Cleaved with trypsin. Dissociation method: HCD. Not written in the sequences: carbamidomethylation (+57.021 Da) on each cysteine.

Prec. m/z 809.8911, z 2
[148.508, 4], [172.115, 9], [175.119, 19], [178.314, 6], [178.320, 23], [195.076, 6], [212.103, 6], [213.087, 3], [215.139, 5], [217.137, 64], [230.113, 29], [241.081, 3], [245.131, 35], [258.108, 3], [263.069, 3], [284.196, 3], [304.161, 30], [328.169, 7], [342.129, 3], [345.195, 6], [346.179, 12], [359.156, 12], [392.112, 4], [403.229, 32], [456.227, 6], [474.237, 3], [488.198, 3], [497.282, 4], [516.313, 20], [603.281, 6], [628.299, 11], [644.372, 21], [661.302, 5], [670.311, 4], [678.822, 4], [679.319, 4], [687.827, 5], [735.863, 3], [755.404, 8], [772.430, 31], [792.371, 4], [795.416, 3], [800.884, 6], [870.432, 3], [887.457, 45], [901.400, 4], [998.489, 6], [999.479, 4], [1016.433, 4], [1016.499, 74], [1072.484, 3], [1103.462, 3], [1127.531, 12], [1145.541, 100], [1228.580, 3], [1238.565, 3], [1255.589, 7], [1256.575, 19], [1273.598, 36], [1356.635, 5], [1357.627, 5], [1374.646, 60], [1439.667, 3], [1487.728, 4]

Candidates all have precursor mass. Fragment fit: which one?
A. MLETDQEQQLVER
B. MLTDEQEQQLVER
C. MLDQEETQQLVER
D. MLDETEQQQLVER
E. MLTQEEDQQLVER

Option E. Ion matches (b and y): 11 for A, 13 for B, 11 for C, 11 for D and 18 for E.

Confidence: firm, 99%
Fragment ions: 175.119: y1, 304.161: y2, 403.229: y3, 516.313: y4, 644.372: y5, 772.430: y6, 887.457: y7, 1016.499: y8, 1145.541: y9, 1273.598: y10, 1374.646: y11, 687.827: y11++, 1487.728: y12, 245.131: b2, 346.179: b3, 474.237: b4, 603.281: b5, 1103.462: b9, 755.404: y6-NH3, 870.432: y7-NH3, 998.489: y8-H2O, 999.479: y8-NH3, 1127.531: y9-H2O, 1255.589: y10-H2O, 1256.575: y10-NH3, 628.299: y10-H2O++, 1356.635: y11-H2O, 1357.627: y11-NH3, 678.822: y11-H2O++, 679.319: y11-NH3++, 735.863: y12-NH3++, 328.169: b3-H2O, 456.227: b4-H2O, 217.137: a2, 800.884: prec-H2O++, 212.103: int(TQ-H2O), 215.139: int(LT), 230.113: int(TQ), 258.108: int(QE), 359.156: int(TQE), 488.198: int(TQEE)